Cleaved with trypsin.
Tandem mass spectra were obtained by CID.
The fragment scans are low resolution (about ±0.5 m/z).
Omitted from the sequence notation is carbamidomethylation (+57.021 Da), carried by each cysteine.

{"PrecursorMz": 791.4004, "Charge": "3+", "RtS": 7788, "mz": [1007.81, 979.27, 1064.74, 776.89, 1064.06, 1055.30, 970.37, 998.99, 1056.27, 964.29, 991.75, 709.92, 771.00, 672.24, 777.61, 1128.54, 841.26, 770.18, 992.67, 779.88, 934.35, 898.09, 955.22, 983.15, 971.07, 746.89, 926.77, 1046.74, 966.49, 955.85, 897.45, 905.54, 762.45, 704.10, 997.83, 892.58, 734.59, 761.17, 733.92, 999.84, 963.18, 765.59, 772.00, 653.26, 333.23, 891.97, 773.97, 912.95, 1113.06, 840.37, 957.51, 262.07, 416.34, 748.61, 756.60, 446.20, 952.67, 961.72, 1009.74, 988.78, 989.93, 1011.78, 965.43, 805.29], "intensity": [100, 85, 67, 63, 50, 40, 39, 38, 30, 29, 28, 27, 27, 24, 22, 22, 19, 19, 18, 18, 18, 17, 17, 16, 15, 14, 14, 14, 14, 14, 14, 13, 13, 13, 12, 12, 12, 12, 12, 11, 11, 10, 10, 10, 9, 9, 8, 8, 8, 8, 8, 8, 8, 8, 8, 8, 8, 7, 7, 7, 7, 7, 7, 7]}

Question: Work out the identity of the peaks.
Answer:
416.34 y4
891.97 y17^2
964.29 y19^2 +GS
1113.06 y22^2 +NAI
262.07 b2 +FN
333.23 b3 +A
446.20 b4 +I
762.45 b16^2
840.37 b17^2 +R
897.45 b18^2 +N
979.27 b19^2 +Y
1007.81 b20^2 +G
1064.06 b21^2 +L
1128.54 b22^2 +Q

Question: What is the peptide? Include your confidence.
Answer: FNAIGSGFSGGLAALCRNYGLQV - high, 99%

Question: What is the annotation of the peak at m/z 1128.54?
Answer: It is b22^2 at m/z 1128.54: the first 22 residues (FNAIGSGFSGGLAALCRNYGLQ), charge 2+.

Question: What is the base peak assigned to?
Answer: m/z 1007.81 represents b20^2, namely the first 20 residues (FNAIGSGFSGGLAALCRNYG), charge 2+.

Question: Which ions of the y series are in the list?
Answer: y4, y17, y19 and y22.

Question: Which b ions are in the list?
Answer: b2, b3, b4, b16, b17, b18, b19, b20, b21 and b22.